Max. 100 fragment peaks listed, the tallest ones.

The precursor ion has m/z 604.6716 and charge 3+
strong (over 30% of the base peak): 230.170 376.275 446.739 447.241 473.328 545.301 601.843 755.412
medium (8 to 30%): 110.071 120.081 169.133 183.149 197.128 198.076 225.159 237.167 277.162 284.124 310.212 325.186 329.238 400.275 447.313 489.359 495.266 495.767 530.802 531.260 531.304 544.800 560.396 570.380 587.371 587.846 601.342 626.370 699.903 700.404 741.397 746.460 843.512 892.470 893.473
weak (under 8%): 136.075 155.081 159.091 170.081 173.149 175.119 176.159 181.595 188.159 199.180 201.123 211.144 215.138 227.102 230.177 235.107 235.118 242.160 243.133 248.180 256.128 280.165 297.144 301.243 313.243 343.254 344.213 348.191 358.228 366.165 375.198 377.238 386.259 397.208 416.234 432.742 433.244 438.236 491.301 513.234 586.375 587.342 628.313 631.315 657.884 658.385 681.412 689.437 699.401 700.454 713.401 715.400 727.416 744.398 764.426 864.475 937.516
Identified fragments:
* 175.12 = y1
* 631.32 = y5
* 744.40 = y6
* 416.23 = b2
* 531.26 = b3
* 628.31 = b4
* 741.40 = b5
* 937.52 = b7-H2O
* 713.40 = a5
* 230.17 = whole tag
Best candidate: [TMT6plex]-ADDPLLTLLQEAQR [0.90]
Formula: C76[13C]4H135N20[15N]O26 | Backbone bonds with an ion: 7 of 13 | Measured neutral mass: 1810.993 Da | Order not shown by the fragments: A1-D2, L6-L8, Q10-Q13
Probably co-isolated: [TMT6plex]-VAPEEHPVLLTEAPLNPK[TMT6plex] [z=4] - y1 376.28, b2 400.28, y2 473.33, y3 587.37, b4 626.37, y4 700.45, b5 755.41, b6 892.47

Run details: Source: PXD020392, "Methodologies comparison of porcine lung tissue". Sample from Sus scrofa domesticus. Sample details: material: lung tissue; tmt mix: control and hydrogen sulfide inhalation lung samples; fraction: fraction 4. Cleaved with trypsin. The spectra come from Orbitrap Fusion Lumos, and fragmentation was by HCD.